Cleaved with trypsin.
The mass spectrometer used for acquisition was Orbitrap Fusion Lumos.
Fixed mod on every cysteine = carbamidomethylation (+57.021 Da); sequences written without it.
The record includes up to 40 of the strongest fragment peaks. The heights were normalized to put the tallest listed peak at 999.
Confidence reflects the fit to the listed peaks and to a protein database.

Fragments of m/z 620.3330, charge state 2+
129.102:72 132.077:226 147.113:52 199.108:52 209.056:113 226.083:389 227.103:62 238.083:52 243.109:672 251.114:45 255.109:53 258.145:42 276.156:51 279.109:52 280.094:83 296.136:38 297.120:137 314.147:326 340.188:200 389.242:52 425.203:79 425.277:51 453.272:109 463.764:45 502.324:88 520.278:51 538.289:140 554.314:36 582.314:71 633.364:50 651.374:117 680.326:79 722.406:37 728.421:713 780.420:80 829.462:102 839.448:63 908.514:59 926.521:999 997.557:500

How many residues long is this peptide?
11 residues.

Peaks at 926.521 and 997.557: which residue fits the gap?
Observed difference: 71.036. Matching residue: alanine (A). Residue mass: 71.037.

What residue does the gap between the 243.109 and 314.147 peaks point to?
The spacing comes out at 71.038. That corresponds to alanine (A), residue mass 71.037.

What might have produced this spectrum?
- NQAPTPELIEK (near certain)

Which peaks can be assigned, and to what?
y8+ 926.521; y6+ 728.421; b2+ 243.109; y9+ 997.557; b2-NH3+ 226.083; b3+ 314.147; internal PEL 340.188; internal PTPEL 538.289; b3-NH3+ 297.120; internal PTPELI 651.374; internal PELI 453.272; y7+ 829.462; y4+ 502.324; internal PTPE 425.203; y1-H2O+ 129.102; internal PELIE 582.314; internal PE 227.103; y8-H2O+ 908.514; y1+ 147.113; y3+ 389.242; internal PT 199.108; y2+ 276.156; y8++ 463.764; y2-H2O+ 258.145; b3-H2O+ 296.136